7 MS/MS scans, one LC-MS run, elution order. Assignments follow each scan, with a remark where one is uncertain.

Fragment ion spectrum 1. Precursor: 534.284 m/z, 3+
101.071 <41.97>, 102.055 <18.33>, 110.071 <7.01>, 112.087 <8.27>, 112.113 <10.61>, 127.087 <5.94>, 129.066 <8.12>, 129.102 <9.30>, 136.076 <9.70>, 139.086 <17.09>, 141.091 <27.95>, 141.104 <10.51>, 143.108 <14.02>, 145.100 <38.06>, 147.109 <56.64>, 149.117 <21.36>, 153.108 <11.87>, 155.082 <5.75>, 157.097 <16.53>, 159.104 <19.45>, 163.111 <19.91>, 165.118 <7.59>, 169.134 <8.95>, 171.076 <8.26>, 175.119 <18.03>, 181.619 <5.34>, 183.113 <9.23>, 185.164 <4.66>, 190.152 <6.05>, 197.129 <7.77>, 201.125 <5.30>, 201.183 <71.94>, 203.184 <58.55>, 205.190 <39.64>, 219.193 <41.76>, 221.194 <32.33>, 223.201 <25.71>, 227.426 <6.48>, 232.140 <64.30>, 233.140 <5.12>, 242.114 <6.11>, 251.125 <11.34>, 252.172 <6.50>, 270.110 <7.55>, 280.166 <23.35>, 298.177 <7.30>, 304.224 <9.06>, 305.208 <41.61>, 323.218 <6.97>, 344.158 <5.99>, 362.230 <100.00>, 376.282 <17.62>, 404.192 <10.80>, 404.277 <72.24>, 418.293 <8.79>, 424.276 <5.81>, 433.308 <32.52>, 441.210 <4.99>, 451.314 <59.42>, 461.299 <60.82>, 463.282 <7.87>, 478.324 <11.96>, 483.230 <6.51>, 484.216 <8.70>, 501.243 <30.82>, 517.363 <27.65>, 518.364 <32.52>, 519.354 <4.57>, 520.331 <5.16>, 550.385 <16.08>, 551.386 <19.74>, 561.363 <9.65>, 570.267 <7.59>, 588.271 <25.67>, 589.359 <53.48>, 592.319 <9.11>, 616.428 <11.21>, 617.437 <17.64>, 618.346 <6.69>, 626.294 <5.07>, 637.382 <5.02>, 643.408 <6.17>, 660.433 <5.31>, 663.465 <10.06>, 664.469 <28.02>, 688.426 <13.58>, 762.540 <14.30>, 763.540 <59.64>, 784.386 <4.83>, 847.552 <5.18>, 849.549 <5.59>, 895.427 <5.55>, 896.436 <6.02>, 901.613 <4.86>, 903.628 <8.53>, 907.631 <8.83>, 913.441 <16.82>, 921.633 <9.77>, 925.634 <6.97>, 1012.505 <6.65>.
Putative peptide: (+304.21)-GVQVET(-18.01)ISPGDGR
ID confidence: likely
Other candidates: (+304.21)-GVQVE(-18.01)TISPGDGR [long shot]
The fragments leave the site open.
Identified fragments (best match): 175.119 y1, 232.140 y2, 404.192 y4, 501.243 y5, 251.125 y5^2, 588.271 y6, 784.386 y8, 913.441 y9, 1012.505 y10, 362.230 b1, 461.299 b2, 589.359 b3, 688.426 b4, 483.230 y5-H2O, 484.216 y5-NH3, 570.267 y6-H2O, 895.427 y9-H2O, 433.308 a2, 561.363 a3, 660.433 a4, 242.114 int(SPG), 270.110 int(PGD), 280.166 int(ISP-H2O), 298.177 int(ISP), 101.071 Imm-Q, 102.055 Imm-E, 112.087 Imm-R-NH3, 896.436 y9-H2O iso1

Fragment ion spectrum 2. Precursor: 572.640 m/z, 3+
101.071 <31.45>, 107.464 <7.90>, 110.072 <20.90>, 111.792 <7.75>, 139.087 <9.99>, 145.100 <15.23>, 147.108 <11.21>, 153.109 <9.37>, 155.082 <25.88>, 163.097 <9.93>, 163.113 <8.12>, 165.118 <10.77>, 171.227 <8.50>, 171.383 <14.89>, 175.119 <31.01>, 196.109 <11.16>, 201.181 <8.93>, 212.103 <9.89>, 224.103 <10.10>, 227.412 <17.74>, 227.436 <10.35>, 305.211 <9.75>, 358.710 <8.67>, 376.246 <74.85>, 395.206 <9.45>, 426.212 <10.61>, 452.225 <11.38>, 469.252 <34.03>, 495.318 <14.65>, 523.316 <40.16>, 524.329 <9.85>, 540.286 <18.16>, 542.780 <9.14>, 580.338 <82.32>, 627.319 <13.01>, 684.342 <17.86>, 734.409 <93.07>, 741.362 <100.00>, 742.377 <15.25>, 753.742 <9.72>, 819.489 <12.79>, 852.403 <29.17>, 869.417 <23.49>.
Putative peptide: (+304.21)-AFGPGLQGGSAGS(-18.01)PAR
ID confidence: very likely
Other candidates: n/a
Chemical formula: C68[13C]7H118N23[15N]O22
Matched intensity: 74%
Bond coverage: 11 of 15
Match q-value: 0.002
Protein match: Filamin A (FLNA, A0A452E7C9)
Species: Capra hircus
Identified fragments: 175.119 y1, 469.252 y5, 540.286 y6, 627.319 y7, 684.342 y8, 741.362 y9, 869.417 y10, 376.246 b1, 523.316 b2, 580.338 b3, 734.409 b5, 395.206 y4-NH3, 452.225 y5-NH3, 852.403 y10-NH3, 426.212 y10-H2O^2, 495.318 a2, 155.082 int(GP), 212.103 int(GPG), 224.103 int(GS(-18.01)P), 101.071 Imm-Q, 305.211 whole tag

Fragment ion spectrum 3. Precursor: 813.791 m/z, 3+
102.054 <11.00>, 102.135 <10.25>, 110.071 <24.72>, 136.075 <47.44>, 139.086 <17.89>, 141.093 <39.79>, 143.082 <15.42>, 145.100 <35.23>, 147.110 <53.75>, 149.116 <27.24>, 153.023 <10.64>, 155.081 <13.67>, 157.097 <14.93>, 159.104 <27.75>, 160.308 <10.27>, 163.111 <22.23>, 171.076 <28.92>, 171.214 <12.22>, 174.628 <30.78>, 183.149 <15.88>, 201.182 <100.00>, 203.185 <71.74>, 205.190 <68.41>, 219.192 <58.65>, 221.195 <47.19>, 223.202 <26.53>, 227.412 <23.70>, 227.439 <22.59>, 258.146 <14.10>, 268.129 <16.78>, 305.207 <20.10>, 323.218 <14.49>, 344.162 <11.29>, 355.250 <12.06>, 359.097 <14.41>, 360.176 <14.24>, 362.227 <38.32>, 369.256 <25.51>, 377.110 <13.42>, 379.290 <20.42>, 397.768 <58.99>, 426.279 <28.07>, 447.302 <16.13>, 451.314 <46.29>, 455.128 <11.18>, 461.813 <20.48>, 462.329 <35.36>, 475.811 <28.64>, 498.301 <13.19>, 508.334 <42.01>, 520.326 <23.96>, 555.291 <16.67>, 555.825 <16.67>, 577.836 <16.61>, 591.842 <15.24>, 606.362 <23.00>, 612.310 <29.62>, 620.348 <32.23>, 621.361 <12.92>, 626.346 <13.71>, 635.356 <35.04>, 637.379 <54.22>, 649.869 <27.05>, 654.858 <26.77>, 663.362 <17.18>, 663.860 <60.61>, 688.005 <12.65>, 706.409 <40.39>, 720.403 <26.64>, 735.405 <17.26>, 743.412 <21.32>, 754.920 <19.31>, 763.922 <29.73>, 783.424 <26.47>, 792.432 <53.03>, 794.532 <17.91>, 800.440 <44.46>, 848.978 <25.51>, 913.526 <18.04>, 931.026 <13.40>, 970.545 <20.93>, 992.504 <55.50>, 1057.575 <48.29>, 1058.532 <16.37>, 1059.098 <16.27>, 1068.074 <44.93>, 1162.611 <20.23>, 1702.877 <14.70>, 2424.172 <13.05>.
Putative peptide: (+304.21)-K(+304.21)GVC(+57.02)ESISGIYE(+57.02)K(+304.21)
ID confidence: likely
Other candidates: n/a
Identified fragments: 451.314 y1, 637.379 y2, 800.440 y3, 913.526 y4, 970.545 y5, 1057.575 y6, 1702.877 y12, 369.256 b1^2, 794.532 b2, 397.768 b2^2, 447.302 b3^2, 591.842 b5^2, 635.356 b6^2, 735.405 b8^2, 763.922 b9^2, 620.348 y2-NH3, 783.424 y3-NH3, 626.346 b6-H2O^2, 754.920 b9-H2O^2, 258.146 int(ISG), 359.097 int(C(+57.02)ES-H2O), 377.110 int(C(+57.02)ES), 102.054 Imm-E, 136.075 Imm-Y

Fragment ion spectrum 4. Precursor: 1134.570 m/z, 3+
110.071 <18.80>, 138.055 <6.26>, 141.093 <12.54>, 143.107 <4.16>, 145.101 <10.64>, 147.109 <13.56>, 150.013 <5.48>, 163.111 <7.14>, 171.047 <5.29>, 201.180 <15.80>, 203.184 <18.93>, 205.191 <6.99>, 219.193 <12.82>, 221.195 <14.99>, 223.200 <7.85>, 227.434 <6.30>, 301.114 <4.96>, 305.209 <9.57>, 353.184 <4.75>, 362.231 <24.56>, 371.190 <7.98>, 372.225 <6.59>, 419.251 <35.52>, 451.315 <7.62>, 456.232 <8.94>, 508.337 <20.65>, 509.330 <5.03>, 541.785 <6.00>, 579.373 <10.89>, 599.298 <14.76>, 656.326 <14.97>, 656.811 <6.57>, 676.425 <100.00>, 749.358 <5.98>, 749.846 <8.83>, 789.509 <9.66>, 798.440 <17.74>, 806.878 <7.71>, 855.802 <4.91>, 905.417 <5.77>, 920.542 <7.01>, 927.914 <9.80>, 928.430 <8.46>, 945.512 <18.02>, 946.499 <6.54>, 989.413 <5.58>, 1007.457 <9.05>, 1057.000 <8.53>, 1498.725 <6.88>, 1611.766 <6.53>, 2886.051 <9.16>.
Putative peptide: (+304.21)-GGPPGQFHDNAN(+0.98)GGQNGTVQEIMIPAGK(+304.21) as its M+1 isotope
ID confidence: toss-up
Other candidates: (+304.21)-GGPPGQFHDN(+0.98)ANGGQNGTVQEIMIPAGK(+304.21) as its M+1 isotope [long shot]; (+304.21)-GGPPGQFHDNANGGQN(+0.98)GTVQEIMIPAGK(+304.21) as its M+1 isotope [long shot]
Identified fragments (best match): 451.315 y1, 508.337 y2, 579.373 y3, 676.425 y4, 789.509 y5, 920.542 y6, 362.231 b1, 419.251 b2, 798.440 b6, 945.512 b7, 541.785 b8^2, 599.298 b9^2, 656.326 b10^2, 749.358 b12^2, 1611.766 b14, 301.114 int(DNA), 371.190 int(QEI), 110.071 Imm-H, 305.209 whole tag

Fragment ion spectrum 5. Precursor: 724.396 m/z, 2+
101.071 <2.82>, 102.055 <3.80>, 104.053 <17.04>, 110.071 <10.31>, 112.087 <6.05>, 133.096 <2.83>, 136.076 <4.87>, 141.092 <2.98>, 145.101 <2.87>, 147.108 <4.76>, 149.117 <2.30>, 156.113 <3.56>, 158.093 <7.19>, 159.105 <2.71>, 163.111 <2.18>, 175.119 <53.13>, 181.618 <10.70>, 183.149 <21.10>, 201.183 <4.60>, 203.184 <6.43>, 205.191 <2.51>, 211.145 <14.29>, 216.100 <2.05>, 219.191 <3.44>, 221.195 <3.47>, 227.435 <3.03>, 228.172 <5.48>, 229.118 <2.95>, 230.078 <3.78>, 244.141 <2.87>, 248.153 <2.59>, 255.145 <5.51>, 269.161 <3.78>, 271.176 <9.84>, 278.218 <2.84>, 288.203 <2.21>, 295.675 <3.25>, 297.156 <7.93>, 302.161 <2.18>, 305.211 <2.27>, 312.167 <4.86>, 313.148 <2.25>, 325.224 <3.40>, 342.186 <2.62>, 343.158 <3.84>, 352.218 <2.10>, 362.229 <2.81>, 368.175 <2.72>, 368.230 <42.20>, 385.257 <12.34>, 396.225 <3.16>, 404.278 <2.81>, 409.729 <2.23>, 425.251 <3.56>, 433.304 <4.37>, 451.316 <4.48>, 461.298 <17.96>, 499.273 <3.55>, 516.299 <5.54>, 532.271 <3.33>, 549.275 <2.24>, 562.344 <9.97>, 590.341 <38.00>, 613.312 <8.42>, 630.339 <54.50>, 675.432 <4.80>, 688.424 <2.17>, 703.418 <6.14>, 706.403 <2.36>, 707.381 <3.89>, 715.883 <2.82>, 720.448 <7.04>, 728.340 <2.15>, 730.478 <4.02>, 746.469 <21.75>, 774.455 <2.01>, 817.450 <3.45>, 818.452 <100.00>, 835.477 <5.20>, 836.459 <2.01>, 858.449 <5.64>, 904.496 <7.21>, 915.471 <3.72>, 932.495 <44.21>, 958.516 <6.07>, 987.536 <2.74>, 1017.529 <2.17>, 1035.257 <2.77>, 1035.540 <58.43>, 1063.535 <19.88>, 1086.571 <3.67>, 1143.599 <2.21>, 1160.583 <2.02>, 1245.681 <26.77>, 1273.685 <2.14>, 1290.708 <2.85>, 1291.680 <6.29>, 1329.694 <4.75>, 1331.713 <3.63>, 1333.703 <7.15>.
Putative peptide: (+304.21)-VE(+57.02)LDNMPLR
ID confidence: likely
Other candidates: n/a
Identified fragments: 175.119 y1, 288.203 y2, 385.257 y3, 516.299 y4, 630.339 y5, 858.449 y7, 404.278 b1, 590.341 b2, 703.418 b3, 818.452 b4, 932.495 b5, 1063.535 b6, 1160.583 b7, 1273.685 b8, 158.093 y1-NH3, 271.176 y2-NH3, 368.230 y3-NH3, 499.273 y4-NH3, 613.312 y5-NH3, 728.340 y6-NH3, 915.471 b5-NH3, 562.344 a2, 675.432 a3, 904.496 a5, 1035.540 a6, 1245.681 a8, 715.883 precursor-NH3^2, 183.149 int(PL-CO), 211.145 int(PL), 229.118 int(LD), 230.078 int(DN), 342.186 int(MPL), 343.158 int(LDN), 104.053 Imm-M, 112.087 Imm-R-NH3, 305.211 whole tag

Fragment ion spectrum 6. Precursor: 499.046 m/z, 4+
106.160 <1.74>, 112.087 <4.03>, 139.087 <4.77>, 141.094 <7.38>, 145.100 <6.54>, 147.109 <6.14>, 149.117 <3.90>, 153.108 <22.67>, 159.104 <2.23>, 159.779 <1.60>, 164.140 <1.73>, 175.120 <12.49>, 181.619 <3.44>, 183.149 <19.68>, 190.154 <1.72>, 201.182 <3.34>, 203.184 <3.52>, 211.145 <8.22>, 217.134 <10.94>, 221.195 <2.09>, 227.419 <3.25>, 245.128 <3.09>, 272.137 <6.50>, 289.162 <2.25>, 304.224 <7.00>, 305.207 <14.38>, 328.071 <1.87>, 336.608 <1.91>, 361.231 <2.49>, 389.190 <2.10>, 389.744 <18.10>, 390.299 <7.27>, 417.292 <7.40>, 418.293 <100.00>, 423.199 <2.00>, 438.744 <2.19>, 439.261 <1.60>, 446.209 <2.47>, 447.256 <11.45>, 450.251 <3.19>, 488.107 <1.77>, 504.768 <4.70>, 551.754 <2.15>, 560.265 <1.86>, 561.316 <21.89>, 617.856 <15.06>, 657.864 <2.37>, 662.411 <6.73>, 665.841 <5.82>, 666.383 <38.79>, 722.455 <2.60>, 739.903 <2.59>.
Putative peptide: (+304.21)-LPFPIIDD(+57.02)K(+304.21)NR
ID confidence: likely
Other candidates: n/a
Identified fragments: 175.120 y1, 289.162 y2, 361.231 y3^2, 447.256 y4^2, 504.768 y5^2, 561.316 y6^2, 617.856 y7^2, 666.383 y8^2, 739.903 y9^2, 418.293 b1, 662.411 b3, 272.137 y2-NH3, 438.744 y4-NH3^2, 657.864 y8-NH3^2, 390.299 a1, 183.149 int(PI-CO), 211.145 int(PI), 217.134 int(PF-CO), 245.128 int(PF), 112.087 Imm-R-NH3

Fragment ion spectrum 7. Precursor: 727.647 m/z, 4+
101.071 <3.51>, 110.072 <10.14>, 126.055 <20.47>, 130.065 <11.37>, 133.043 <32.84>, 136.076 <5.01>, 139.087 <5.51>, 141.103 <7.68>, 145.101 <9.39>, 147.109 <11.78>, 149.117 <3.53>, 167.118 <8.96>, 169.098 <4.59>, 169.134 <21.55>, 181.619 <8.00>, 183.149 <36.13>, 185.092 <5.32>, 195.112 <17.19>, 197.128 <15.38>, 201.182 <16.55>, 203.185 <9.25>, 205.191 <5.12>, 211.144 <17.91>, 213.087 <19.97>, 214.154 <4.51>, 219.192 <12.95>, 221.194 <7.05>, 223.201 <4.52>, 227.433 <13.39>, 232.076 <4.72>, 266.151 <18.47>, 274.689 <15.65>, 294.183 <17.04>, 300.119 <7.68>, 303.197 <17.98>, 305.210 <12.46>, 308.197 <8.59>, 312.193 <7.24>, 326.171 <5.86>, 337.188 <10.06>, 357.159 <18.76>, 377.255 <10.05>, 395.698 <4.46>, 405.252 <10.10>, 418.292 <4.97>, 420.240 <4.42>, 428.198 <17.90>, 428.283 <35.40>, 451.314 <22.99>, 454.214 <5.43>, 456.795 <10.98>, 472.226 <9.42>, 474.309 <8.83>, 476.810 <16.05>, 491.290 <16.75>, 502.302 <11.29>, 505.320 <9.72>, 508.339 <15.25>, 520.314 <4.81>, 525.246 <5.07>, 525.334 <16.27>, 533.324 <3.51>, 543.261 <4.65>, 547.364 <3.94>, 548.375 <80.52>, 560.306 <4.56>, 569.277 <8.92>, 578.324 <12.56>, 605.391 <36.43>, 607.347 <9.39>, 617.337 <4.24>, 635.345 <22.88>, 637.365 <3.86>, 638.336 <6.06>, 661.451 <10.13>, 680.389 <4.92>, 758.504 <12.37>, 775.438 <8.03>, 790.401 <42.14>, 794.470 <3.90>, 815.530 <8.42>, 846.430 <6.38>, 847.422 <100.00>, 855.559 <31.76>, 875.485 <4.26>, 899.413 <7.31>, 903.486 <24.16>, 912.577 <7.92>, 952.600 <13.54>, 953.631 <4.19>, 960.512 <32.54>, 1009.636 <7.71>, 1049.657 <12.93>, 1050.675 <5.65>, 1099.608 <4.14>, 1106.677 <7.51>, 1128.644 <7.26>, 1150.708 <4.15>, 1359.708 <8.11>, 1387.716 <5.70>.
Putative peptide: no peptide assigned

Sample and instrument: Origin (species): Capra hircus. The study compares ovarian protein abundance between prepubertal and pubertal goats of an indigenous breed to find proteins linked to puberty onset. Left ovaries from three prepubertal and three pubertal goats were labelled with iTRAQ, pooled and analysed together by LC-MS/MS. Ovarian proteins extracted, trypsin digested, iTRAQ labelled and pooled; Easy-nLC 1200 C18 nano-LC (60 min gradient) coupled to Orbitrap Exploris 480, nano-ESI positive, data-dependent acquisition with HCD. Sample details: strain: Anhui white goat; material: ovary; itraq mix: prepubertal and pubertal ovaries. Protease for the digest: trypsin.